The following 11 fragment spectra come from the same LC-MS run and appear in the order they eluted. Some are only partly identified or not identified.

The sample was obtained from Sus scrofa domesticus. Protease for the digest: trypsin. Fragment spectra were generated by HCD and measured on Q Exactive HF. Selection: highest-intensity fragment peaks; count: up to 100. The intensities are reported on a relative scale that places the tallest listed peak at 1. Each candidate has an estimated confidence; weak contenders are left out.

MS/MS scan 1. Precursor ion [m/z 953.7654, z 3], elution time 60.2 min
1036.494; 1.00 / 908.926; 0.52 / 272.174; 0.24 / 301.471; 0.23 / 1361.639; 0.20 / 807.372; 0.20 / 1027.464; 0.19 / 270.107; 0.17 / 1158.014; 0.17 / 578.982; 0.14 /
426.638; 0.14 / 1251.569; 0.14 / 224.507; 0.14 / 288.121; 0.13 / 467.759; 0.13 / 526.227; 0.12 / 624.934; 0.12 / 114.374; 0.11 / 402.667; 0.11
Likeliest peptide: GTEAGQGGEPGTPTGEAGPSC[Carbamidomethyl]SSASDKLPR via the M+1 peak
Match confidence: toss-up, 60%
Next best: other - toss-up, 40%
Observed mass: 2858.274 Da (M+1 peak)
Fragment matches:
270.11 b3-H2O
272.17 y2
288.12 b3
526.23 b6-H2O
908.93 y18^2
1027.46 y21-H2O^2
1036.49 y21^2
1158.01 y24^2
1361.64 y13

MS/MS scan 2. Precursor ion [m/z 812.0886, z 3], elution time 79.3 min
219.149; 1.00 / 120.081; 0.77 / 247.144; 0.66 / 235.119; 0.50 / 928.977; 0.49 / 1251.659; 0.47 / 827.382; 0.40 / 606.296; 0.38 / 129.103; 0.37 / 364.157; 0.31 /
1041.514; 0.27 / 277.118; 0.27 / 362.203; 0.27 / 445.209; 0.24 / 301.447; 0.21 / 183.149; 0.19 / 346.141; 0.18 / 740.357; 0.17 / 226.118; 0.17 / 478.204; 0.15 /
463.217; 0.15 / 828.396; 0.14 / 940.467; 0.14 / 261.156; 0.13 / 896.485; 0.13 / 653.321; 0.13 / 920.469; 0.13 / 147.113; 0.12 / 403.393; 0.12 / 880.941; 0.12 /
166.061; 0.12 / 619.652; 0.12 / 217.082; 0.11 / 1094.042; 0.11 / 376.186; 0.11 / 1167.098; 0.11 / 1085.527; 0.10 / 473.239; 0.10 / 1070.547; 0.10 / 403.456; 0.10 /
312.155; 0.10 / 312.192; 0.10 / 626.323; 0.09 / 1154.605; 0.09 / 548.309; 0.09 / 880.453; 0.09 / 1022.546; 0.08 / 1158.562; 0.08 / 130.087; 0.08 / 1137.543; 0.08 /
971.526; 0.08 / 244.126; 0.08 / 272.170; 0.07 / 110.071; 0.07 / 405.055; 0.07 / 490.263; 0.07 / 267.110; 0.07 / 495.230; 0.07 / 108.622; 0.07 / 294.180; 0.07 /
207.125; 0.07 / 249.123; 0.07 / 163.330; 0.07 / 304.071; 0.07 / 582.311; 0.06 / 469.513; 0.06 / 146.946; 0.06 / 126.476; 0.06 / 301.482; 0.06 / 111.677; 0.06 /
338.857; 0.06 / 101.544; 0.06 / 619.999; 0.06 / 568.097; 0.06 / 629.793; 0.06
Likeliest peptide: VFESLPHENKPLTLSSYQTNK via the M+2 peak
Match confidence: near certain, 99%
Explained intensity: 69%; Observed mass: 2433.244 Da (M+2 peak)
Fragment matches:
110.07 imm. H
120.08 imm. F
129.10 y1-H2O
130.09 y1-NH3
147.11 y1
207.13 int. PH-CO
217.08 int. ES
219.15 a2
235.12 int. PH
244.13 y2-NH3
247.14 b2
249.12 int. FE-CO
261.16 y2
267.11 int. HE
277.12 int. FE
294.18 int. PLT-H2O
312.19 int. PLT
362.20 y3
376.19 b3
445.21 b4-H2O
463.22 b4
473.24 y4-NH3
478.20 int. PHEN
490.26 y4
606.30 int. PHENK
653.32 y5
740.36 y6
827.38 y7
880.45 y15^2
920.47 y16-NH3^2
928.98 y16^2
940.47 y8
1041.51 y9
1154.61 y10
1167.10 y20^2
1251.66 y11

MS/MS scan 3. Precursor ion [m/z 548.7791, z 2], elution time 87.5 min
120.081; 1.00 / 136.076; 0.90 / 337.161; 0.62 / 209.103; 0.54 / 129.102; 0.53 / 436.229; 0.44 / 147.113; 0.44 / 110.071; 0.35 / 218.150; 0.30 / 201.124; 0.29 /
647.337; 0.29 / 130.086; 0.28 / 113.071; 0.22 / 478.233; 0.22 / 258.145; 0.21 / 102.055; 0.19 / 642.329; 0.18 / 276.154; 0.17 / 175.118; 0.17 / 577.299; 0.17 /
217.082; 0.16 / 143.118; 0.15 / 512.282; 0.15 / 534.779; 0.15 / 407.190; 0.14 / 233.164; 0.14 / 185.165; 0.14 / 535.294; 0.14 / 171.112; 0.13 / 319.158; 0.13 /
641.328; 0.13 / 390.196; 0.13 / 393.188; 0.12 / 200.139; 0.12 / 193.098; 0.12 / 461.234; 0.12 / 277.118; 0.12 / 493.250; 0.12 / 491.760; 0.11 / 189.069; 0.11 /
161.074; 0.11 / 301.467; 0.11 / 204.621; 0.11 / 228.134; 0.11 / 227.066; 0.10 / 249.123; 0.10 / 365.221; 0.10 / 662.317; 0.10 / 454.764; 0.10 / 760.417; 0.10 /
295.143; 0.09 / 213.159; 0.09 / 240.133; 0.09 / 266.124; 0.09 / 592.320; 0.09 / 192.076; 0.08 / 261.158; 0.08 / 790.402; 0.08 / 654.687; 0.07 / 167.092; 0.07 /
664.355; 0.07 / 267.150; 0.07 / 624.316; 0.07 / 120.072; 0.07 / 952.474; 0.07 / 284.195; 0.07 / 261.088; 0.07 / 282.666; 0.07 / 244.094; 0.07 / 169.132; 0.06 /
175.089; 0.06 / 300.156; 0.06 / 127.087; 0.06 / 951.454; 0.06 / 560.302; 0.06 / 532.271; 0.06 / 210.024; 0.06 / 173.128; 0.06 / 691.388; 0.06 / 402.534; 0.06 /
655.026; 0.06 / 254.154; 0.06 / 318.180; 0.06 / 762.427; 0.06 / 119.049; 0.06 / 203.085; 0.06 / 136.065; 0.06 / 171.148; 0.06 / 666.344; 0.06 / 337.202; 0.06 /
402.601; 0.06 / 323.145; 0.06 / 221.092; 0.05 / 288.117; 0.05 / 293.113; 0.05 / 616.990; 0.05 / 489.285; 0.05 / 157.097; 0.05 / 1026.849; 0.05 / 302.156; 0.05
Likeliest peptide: GMFLSVAAGDK via the M+1 peak
Match confidence: near certain, 98%
Explained intensity: 23%; Observed mass: 1095.544 Da (M+1 peak)
Fragment matches:
120.08 imm. F
129.10 y1-H2O
130.09 y1-NH3
147.11 y1
161.07 a2
189.07 b2
319.16 y3
390.20 y4
461.23 y5
560.30 y6
647.34 y7
760.42 y8

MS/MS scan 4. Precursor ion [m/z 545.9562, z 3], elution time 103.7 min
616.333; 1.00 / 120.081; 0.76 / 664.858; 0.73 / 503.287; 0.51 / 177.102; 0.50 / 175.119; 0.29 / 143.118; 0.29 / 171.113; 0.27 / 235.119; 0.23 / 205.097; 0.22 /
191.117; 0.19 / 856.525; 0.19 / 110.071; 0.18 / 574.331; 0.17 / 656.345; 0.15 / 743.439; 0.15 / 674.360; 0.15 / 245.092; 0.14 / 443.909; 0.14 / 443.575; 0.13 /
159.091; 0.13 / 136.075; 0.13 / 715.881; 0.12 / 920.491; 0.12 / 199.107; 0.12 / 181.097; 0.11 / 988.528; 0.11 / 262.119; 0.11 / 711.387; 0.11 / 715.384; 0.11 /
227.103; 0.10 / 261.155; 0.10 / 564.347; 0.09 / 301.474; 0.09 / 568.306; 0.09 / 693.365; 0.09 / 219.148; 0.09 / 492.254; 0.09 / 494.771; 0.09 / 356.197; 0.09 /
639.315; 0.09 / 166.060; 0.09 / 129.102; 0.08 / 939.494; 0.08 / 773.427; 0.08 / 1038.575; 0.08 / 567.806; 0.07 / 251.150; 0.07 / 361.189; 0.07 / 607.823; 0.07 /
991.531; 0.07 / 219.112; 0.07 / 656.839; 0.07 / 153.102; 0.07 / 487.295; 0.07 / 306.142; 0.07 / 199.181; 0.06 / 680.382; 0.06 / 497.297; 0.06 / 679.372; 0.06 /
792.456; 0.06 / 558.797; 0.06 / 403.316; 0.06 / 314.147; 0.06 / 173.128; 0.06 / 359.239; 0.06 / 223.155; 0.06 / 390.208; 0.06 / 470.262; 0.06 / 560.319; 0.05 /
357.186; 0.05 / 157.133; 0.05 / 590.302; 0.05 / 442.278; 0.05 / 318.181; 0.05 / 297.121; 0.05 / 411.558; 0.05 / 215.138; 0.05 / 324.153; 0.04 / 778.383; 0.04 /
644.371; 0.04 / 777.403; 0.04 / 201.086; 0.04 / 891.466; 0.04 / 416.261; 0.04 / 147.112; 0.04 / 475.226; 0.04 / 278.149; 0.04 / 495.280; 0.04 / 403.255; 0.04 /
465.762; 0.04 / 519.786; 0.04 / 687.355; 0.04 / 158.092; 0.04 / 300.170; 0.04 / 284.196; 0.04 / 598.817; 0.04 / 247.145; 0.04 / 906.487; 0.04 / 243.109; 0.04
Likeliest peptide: GFTPPEPLRFPGYR via the M+2 peak
Match confidence: near certain, 99%
Explained intensity: 53%; Observed mass: 1634.847 Da (M+2 peak)
Fragment matches:
120.08 imm. F
136.08 imm. Y
158.09 y1-NH3
171.11 int. TP-CO
175.12 y1
177.10 a2
181.10 int. TP-H2O
199.11 int. TP
205.10 b2
227.10 int. PE
278.15 a3
306.14 b3
324.15 int. PPE
443.58 y11^3
443.91 y11^3+i
475.23 y4-NH3
492.25 y4
494.77 y8-NH3^2
503.29 y8^2
558.80 y9-H2O^2
567.81 y9^2
568.31 y9^2+i
607.82 y10-NH3^2
616.33 y10^2
656.35 y11-NH3^2
664.86 y11^2
715.38 y12^2
715.88 y12^2+i
988.53 y8-NH3

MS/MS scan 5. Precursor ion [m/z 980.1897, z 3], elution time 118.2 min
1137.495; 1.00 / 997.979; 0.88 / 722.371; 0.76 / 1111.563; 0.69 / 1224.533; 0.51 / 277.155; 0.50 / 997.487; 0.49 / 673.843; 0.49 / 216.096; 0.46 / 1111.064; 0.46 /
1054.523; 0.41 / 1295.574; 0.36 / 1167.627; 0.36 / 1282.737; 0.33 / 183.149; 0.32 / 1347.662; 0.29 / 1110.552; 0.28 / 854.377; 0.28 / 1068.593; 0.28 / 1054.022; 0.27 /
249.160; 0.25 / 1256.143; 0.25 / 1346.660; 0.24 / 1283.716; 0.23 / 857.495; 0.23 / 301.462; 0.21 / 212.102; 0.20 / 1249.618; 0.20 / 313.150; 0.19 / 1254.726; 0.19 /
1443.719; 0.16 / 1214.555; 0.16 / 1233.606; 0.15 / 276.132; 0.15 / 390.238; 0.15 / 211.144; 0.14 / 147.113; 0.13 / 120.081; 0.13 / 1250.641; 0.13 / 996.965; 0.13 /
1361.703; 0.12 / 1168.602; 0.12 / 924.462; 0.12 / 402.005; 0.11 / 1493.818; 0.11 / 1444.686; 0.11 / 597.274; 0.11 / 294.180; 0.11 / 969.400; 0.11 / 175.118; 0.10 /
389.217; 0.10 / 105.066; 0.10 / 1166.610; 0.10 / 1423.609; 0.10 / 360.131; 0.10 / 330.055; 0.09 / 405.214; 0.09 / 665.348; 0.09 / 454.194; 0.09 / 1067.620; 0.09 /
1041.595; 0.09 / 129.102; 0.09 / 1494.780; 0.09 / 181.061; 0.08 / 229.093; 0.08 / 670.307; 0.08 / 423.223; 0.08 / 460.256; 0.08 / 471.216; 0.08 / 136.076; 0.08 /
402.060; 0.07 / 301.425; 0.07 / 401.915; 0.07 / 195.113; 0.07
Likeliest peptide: SQPIPGPRPVGPVPNPPPIDSATLEEFK via the M+2 peak
Match confidence: very likely, 90%
Explained intensity: 31%; Observed mass: 2937.547 Da (M+2 peak)
Fragment matches:
120.08 imm. F
129.10 y1-H2O
147.11 y1
216.10 b2
277.16 y2-NH3
294.18 y2
313.15 b3
405.21 y3-H2O
423.22 y3
665.35 y5
673.84 y12^2
722.37 y13^2
924.46 y8
1068.59 b11-H2O
1249.62 y11
1254.73 a13
1282.74 b13
1346.66 y12
1347.66 y12+i
1443.72 y13
1493.82 b15

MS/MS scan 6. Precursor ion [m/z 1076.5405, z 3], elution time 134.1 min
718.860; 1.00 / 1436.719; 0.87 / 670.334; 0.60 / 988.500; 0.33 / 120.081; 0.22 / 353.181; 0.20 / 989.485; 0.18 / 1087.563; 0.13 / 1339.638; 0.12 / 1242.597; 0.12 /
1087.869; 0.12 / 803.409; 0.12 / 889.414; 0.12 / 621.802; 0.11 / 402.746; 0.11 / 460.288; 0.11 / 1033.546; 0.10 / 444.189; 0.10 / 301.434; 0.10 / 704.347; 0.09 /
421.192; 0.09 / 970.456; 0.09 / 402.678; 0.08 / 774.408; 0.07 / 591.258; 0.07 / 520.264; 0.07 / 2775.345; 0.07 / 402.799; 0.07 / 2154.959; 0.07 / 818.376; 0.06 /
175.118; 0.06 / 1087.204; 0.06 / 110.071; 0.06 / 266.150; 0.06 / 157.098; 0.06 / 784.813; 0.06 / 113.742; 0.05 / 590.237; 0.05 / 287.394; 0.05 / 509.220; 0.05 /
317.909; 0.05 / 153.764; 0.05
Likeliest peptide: VLSSSGSEAAVPSVC[Carbamidomethyl]FLVPPPNQEAQDAITR via the M+1 peak
Match confidence: very likely, 90%
Explained intensity: 65%; Observed mass: 3226.600 Da (M+1 peak)
Fragment matches:
120.08 imm. F
175.12 y1
421.19 int. C[Carbamidomethyl]FL
444.19 int. PSVC[Carbamidomethyl]
460.29 y4
591.26 int. PSVC[Carbamidomethyl]F
621.80 y11^2
670.33 y12^2
718.86 y13^2
774.41 y7
818.38 b9
889.41 b10
988.50 b11
1242.60 y11
1339.64 y12
1436.72 y13

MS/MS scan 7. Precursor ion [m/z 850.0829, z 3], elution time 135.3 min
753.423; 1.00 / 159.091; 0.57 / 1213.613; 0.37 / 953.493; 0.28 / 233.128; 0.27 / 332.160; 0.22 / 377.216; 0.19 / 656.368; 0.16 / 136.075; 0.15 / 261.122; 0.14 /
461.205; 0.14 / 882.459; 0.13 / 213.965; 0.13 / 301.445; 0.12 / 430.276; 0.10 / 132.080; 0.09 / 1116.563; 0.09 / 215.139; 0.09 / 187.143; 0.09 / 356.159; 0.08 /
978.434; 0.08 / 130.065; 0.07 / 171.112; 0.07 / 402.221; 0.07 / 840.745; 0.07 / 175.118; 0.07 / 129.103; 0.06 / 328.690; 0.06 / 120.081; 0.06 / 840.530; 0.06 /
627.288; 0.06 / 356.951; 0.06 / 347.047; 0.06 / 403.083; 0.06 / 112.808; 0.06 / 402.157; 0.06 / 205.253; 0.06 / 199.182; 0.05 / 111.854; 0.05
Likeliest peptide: AAGSSGFQAAEIGWPYAEPPEALAR via the M+2 peak
Match confidence: very likely, 90%
Explained intensity: 72%; Observed mass: 2547.227 Da (M+2 peak)
Fragment matches:
120.08 imm. F
136.08 imm. Y
159.09 imm. W
171.11 int. IG
175.12 y1
233.13 int. PY-CO
261.12 int. PY
328.69 y6^2
332.16 int. PYA
356.16 b5-H2O
377.22 y7^2
430.28 y4
656.37 y6
753.42 y7
882.46 y8
953.49 y9
1116.56 y10
1213.61 y11

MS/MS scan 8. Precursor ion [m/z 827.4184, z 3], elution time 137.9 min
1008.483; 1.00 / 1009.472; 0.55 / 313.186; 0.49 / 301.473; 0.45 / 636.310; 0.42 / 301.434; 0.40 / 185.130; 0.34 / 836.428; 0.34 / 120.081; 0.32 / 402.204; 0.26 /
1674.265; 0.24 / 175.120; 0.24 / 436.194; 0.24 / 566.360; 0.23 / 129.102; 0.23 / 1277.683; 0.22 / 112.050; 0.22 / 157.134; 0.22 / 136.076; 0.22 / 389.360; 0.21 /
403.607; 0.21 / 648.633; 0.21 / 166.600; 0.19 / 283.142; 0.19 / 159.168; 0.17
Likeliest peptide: AIQMTQSPASLAASLGDTVSITC[Carbamidomethyl]R via the M+2 peak
Match confidence: very likely, 90%
Explained intensity: 42%; Observed mass: 2479.233 Da (M+2 peak)
Fragment matches:
157.13 a2
175.12 y1
185.13 b2
313.19 b3
436.19 y3
636.31 y5
836.43 y7
1008.48 y9

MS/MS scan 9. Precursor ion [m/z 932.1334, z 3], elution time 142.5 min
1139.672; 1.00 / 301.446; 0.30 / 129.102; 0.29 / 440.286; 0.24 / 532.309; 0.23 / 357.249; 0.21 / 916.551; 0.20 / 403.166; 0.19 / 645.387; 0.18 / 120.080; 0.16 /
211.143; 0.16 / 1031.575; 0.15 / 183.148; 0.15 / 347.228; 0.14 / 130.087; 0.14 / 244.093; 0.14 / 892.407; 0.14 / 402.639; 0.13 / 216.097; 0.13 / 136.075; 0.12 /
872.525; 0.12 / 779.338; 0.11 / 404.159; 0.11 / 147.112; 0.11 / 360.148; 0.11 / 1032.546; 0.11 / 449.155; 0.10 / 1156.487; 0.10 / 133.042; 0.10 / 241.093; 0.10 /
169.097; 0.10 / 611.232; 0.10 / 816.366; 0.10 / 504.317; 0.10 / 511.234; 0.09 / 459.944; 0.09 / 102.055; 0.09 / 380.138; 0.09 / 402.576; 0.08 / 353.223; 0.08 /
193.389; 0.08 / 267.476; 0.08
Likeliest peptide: GSNTC[Carbamidomethyl]ELIFEDC[Carbamidomethyl]KVPAVNILGQLSK via the M+2 peak
Match confidence: very likely, 85%
Next best: other - long shot, 15%
Explained intensity: 51%; Observed mass: 2793.378 Da (M+2 peak)
Fragment matches:
102.06 imm. E
120.08 imm. F
129.10 y1-H2O
130.09 y1-NH3
133.04 imm. C(cam)
147.11 y1
241.09 b3-H2O
347.23 y3
360.15 b4
403.17 int. C[Carbamidomethyl]EL
404.16 int. DC[Carbamidomethyl]K
440.29 int. VNIL
532.31 y5
645.39 y6
872.53 y8
1139.67 y11

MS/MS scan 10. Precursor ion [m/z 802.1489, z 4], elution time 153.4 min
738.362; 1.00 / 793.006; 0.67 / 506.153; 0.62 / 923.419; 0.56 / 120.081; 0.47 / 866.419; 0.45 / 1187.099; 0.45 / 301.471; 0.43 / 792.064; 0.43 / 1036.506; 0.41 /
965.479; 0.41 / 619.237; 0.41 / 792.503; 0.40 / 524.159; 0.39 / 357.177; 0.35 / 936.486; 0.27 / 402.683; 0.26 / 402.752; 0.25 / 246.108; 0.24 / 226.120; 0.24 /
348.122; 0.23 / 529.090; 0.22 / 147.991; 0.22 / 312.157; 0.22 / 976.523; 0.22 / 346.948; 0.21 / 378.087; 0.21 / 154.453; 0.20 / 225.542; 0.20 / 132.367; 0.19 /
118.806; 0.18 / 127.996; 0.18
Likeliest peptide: SGTIGSSELPGAFEAAGFHLNEHLYSMIIR via the M+1 peak
Match confidence: toss-up, 55%
Next best: other - toss-up, 45%
Observed mass: 3204.566 Da (M+1 peak)
Fragment matches:
120.08 imm. F
246.11 b3
936.49 y16^2
965.48 b20^2
1187.10 y21^2

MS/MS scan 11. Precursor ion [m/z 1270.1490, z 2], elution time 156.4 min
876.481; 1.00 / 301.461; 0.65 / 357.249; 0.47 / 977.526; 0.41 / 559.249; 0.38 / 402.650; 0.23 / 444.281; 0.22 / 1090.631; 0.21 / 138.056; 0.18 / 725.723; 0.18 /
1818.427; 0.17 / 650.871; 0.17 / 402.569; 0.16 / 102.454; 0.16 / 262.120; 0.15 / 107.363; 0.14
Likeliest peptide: ESVNFLGSQQNMLLTPTSFSPLK via the M+1 peak
Match confidence: toss-up, 55%
Next best: other - toss-up, 45%
Observed mass: 2538.283 Da (M+1 peak)
Fragment matches:
262.12 int. NF
357.25 y3
444.28 y4
559.25 b5-H2O
876.48 y8
977.53 y9